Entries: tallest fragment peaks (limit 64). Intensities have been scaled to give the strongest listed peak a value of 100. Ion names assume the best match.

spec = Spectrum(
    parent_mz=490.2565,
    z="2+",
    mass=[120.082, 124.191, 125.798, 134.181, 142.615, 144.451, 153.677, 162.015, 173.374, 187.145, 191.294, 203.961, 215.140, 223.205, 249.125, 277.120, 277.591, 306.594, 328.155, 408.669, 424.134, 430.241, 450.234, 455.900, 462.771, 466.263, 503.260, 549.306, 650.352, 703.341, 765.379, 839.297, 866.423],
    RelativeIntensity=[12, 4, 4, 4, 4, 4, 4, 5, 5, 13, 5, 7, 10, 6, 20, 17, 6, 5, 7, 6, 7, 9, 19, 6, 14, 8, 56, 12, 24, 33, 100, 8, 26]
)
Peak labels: 187.145: a(2), 215.140: b(2), 450.234: y(4), 549.306: y(5), 650.352: y(6), 765.379: y(7), 866.423: y(8)
ID: LTDTVTSSR (confidence 99%)
Chemical formula: C39H70N12O17
Error: +0.3 ppm
Bond coverage: 5 of 8
Precursor neutral mass: 978.498 Da

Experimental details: Sample from Arabidopsis thaliana. Digestion of the proteins employed trypsin. MS instrument: Q Exactive. Fragments with a clear isotope pattern were recalculated as singly charged ions.